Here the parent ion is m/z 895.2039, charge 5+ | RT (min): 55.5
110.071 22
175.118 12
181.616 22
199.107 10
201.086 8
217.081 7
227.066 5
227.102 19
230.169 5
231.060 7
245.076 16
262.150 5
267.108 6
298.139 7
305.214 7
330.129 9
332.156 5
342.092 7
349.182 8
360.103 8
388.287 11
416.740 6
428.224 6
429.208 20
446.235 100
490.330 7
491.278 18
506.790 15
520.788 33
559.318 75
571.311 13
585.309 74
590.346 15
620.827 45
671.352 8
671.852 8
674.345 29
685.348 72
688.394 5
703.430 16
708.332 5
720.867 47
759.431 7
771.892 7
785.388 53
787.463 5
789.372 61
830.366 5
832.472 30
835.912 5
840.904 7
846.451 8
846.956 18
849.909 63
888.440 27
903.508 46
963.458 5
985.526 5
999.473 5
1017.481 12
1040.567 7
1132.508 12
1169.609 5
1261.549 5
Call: (tmtpro)-ADVLEAHEAEAEEPEAGK(tmtpro)S(ph)EAEDDEDEVDDLPSSR
Estimated probability: 0.99
PTMs: a TMTpro tag on the N-terminus, a TMTpro tag on K18 and phosphorylation on S19
Cleavages seen: 23 of 34
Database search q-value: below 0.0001
From protein: Kinase suppressor of Ras 1 (KSR1, Q8IVT5)
Residues: 551-585
Precursor neutral mass: 4470.983 Da
Order not shown by the fragments: A1-D2, P14-D24
Explained peaks:
110.071 22 imm(H)
175.118 12 y1
181.616 22 ?
199.107 10 int. EP-CO
201.086 8 int. EA
217.081 7 int. ED-CO
227.066 5 int. ED-H2O
227.102 19 int. EP
230.169 5 ?
231.060 7 int. DD
245.076 16 int. ED
262.150 5 y2
267.108 6 int. HE
298.139 7 int. PEA
305.214 7 tag ion
330.129 9 int. EAE
332.156 5 y3-NH3
342.092 7 int. EDD-H2O
349.182 8 y3
360.103 8 int. EDD
388.287 11 ?
416.740 6 ?
428.224 6 y4-H2O
429.208 20 y4-NH3
446.235 100 y4
490.330 7 int. GK(tmtpro)
491.278 18 b2
506.790 15 ?
520.788 33 b7 2+
559.318 75 y5
571.311 13 ?
585.309 74 b8 2+
590.346 15 b3
620.827 45 b9 2+
671.352 8 ?
671.852 8 ?
674.345 29 y6
685.348 72 b10 2+
688.394 5 ?
703.430 16 b4
708.332 5 ?
720.867 47 b11 2+
759.431 7 ?
771.892 7 ?
785.388 53 b12 2+
787.463 5 int. PEAGK(tmtpro)
789.372 61 y7
830.366 5 ?
832.472 30 b5
835.912 5 ?
840.904 7 b13-H2O 2+
846.451 8 ?
846.956 18 ?
849.909 63 b13 2+
888.440 27 y8
903.508 46 b6
963.458 5 ?
985.526 5 ?
999.473 5 y9-H2O
1017.481 12 y9
1040.567 7 b7
1132.508 12 y10
1169.609 5 b8
1261.549 5 y11

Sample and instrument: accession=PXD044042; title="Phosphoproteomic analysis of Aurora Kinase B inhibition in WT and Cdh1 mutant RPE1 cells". The origin of the sample is Homo sapiens. Sample details: strain: RPE1; material: cells; tmt mix: wild type and Cdh1 mutant, barasertib and untreated. For digestion, trypsin was used. Mass spectrometer: Orbitrap Eclipse. Fragmentation method: HCD.